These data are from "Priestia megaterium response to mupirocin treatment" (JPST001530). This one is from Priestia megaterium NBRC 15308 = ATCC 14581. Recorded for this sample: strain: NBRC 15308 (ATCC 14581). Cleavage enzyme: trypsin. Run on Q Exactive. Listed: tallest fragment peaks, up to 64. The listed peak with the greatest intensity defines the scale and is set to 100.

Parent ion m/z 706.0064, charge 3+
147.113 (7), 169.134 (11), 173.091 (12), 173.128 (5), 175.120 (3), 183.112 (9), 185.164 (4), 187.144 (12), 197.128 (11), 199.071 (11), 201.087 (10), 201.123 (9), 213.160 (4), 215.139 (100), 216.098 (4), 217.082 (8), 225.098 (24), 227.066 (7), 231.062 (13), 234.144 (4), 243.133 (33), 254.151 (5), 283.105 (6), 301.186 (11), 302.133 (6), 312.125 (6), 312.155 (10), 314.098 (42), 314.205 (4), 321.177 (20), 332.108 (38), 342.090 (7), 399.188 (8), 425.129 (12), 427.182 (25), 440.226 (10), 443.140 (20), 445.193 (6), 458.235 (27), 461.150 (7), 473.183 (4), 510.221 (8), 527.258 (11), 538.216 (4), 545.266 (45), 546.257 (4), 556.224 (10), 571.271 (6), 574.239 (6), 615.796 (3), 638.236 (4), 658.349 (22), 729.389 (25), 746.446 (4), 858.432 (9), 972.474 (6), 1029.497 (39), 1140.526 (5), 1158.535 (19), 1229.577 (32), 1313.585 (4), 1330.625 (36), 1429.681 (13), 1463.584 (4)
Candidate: IEDDTIVTAEGNEALSHSSK
Assignment confidence: firm, 99%
Elemental formula: C87H142N24O37
Monoisotopic mass: 2114.9968 Da
Intensity explained: 78%
Source protein: Xaa-Pro aminopeptidase (BG04_1390, A0A0B6AHX6)
Residues: 328-347
Observed mass: 2114.997 Da
Order not fixed by the main ion series: I1-E2
Explained peaks:
| m/z | ion |
|---|---|
| 147.113 | y(1) |
| 173.091 | int. TA |
| 173.128 | int. VT-CO |
| 183.112 | int. VT-H2O |
| 185.164 | int. IV-CO |
| 199.071 | int. DT-H2O |
| 201.087 | int. AE |
| 201.123 | int. VT |
| 213.160 | int. IV |
| 215.139 | a(2) |
| 217.082 | int. DT |
| 225.098 | int. SH |
| 231.062 | int. DD |
| 234.144 | y(2) |
| 243.133 | b(2) |
| 302.133 | int. TAE |
| 314.098 | int. DDT-H2O |
| 314.205 | int. TIV |
| 321.177 | y(3) |
| 332.108 | int. DDT |
| 440.226 | y(4)-H2O |
| 445.193 | a(4) |
| 458.235 | y(4) |
| 461.150 | int. EDDT |
| 473.183 | b(4) |
| 527.258 | y(5)-H2O |
| 545.266 | y(5) |
| 556.224 | b(5)-H2O |
| 574.239 | b(5) |
| 658.349 | y(6) |
| 729.389 | y(7) |
| 858.432 | y(8) |
| 972.474 | y(9) |
| 1029.497 | y(10) |
| 1140.526 | y(11)-H2O |
| 1158.535 | y(11) |
| 1229.577 | y(12) |
| 1313.585 | y(13)-NH3 |
| 1330.625 | y(13) |
| 1429.681 | y(14) |